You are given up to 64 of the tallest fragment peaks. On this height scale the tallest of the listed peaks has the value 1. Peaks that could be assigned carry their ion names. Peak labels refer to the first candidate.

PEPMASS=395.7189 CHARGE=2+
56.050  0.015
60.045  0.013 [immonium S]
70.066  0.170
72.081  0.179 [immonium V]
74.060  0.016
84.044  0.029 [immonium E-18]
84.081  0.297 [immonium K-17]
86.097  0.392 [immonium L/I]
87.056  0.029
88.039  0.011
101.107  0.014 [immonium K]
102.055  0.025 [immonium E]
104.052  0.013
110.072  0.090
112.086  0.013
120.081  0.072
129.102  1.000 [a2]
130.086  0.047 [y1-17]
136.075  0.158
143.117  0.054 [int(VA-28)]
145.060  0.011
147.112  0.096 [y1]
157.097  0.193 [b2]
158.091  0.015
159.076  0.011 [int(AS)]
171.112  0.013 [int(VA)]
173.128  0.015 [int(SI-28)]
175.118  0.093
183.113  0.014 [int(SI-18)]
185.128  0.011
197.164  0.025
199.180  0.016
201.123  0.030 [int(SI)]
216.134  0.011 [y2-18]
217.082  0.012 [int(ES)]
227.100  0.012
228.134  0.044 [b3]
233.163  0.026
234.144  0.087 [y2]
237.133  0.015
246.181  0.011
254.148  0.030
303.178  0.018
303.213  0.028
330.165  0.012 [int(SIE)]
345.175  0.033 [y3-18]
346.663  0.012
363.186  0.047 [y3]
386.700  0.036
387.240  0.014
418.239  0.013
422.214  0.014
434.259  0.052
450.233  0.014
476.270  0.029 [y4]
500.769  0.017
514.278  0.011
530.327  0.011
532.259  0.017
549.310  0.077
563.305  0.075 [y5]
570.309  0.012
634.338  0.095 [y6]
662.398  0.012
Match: GVASIESK
How sure: 99%
Modifications: none
Mass error: +0.0 ppm
Measured neutral mass: 789.423 Da
Residues whose order the peaks leave open: G1-V2

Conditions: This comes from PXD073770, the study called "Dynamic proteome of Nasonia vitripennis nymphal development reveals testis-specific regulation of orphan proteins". The analysed material came from Nasonia vitripennis. The enzyme used for digestion was trypsin. Recorded on Q Exactive HF.